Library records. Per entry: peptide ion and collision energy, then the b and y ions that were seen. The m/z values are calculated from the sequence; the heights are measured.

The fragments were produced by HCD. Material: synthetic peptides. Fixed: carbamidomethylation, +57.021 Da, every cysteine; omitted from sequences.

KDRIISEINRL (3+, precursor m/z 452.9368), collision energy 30
132.10, 2 "y1"
244.13, 2 "b2"
257.16, 3 "b4++"
258.17, 3 "y4++"
288.20, 2 "y2"
313.70, 9 "b5++"
357.22, 3 "b6++"
400.23, 4 "b3"
402.25, 44 "y3"
421.74, 5 "b7++"
478.28, 1 "b8++"
513.31, 5 "b4"
515.33, 43 "y4"
557.34, 15 "y9++"
613.35, 2 "b10++"
614.85, 100 "y10++"
644.37, 25 "y5"
731.40, 51 "y6"
842.47, 5 "b7"
844.49, 5 "y7"
957.57, 1 "y8"

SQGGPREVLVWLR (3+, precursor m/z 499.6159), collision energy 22
216.10, 18 "b2"
273.12, 1 "b3"
287.18, 2 "y4++"
288.20, 1 "y2"
343.72, 1 "y5++"
406.21, 4 "b8++"
462.75, 4 "b9++"
474.28, 10 "y3"
512.28, 2 "b10++"
573.35, 8 "y4"
584.35, 2 "y9++"
612.86, 5 "y10++"
641.37, 100 "y11++"
686.43, 5 "y5"
705.40, 1 "y12++"
811.41, 2 "b8"
924.49, 3 "b9"

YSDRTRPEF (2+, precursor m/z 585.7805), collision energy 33
166.09, 20 "y1"
251.10, 15 "b2"
390.19, 42 "b6++"
392.18, 42 "y3"
403.22, 100 "y6++"
438.72, 4 "b7++"
460.73, 11 "y7++"
503.24, 76 "b8++"
504.25, 16 "y8++"
522.23, 14 "b4"
548.28, 11 "y4"
649.33, 31 "y5"
779.38, 18 "b6"

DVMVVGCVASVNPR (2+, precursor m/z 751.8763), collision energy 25
175.12, 2 "y1"
215.10, 17 "b2"
272.17, 18 "y2"
346.14, 61 "b3"
386.21, 30 "y3"
445.21, 56 "b4"
485.28, 6 "y4"
529.77, 4 "y10++"
544.28, 18 "b5"
572.32, 26 "y5"
579.31, 5 "y11++"
601.30, 6 "b6"
643.35, 25 "y6"
644.83, 7 "y12++"
742.42, 14 "y7"
761.33, 5 "b7"
860.40, 5 "b8"
902.45, 19 "y8"
931.44, 7 "b9"
959.47, 100 "y9"
1018.47, 1 "b10"
1058.54, 70 "y10"
1157.61, 12 "y11"
1288.65, 2 "y12"

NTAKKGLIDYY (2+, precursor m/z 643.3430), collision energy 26
182.08, 56 "y1"
216.10, 57 "b2"
287.14, 9 "b3"
345.14, 83 "y2"
413.76, 9 "b8++"
460.17, 12 "y3"
471.27, 78 "b9++"
535.80, 26 "y9++"
552.81, 100 "b10++"
573.26, 6 "y4"
586.32, 31 "y10++"
713.43, 23 "b7"
826.51, 53 "b8"
871.46, 15 "y7"
941.54, 65 "b9"
999.55, 27 "y8"
1070.59, 47 "y9"

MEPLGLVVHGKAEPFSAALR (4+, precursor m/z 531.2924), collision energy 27
175.12, 1 "y1"
261.09, 27 "b2"
288.20, 1 "y2"
359.24, 2 "y3"
381.22, 9 "y7++"
428.57, 1 "y12+++"
430.28, 3 "y4"
481.26, 1 "y9++"
517.31, 13 "y5"
545.31, 2 "y10++"
551.31, 17 "y16+++"
573.82, 5 "y11++"
589.01, 7 "y17+++"
621.36, 100 "y18+++"
642.35, 9 "y12++"
664.38, 5 "y6"
691.88, 9 "y13++"
740.40, 2 "b7"
741.41, 8 "y14++"
761.43, 12 "y7"
797.96, 1 "y15++"
826.47, 23 "y16++"
883.01, 8 "y17++"
890.47, 2 "y8"
961.51, 3 "y9"
1146.63, 2 "y11"